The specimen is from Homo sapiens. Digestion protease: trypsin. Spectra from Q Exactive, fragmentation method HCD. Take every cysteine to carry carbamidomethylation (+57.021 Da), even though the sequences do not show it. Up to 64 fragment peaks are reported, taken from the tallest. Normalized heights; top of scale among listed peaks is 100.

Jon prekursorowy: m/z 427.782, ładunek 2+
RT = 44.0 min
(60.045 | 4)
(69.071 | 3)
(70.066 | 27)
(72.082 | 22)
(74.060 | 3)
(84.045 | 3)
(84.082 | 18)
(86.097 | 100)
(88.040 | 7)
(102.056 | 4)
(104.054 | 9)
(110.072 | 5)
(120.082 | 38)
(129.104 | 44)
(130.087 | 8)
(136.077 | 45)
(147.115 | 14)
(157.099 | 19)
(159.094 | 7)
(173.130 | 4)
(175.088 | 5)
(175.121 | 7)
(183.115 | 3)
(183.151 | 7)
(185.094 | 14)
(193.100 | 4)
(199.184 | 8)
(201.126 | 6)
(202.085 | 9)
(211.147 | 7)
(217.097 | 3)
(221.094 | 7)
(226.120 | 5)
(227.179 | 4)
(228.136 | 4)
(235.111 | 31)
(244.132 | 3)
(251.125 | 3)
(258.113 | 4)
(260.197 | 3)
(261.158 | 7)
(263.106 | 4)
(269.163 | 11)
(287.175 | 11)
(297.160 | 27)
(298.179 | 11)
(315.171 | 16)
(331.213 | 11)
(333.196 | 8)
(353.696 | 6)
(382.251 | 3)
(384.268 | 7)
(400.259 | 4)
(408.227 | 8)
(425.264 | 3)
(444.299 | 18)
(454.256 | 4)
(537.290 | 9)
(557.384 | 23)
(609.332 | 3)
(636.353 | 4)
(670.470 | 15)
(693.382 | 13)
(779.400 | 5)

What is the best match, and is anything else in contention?
SPLLIGVR (0.99)

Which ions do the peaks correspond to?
{"y1 +R": 175.121, "y3 +GV": 331.213, "y4 +I": 444.299, "y5 +L": 557.384, "y6 +L": 670.470, "y7++ +P": 384.268, "b2 +SP": 185.094, "b3 +L": 298.179, "a1": 60.045, "a2": 157.099, "Imm-P": 70.066, "Imm-V": 72.082, "Imm-L/I": 86.097}

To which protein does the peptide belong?
Glutamine--fructose-6-phosphate aminotransferase [isomerizing] 1 (GFPT1, Q06210), residues 205 to 212; it is shared, with other genes numbering 1.

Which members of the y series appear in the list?
y1, y3, y4, y5, y6 and y7.

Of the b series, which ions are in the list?
b2 and b3.

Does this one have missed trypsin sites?
Missed cleavages: none.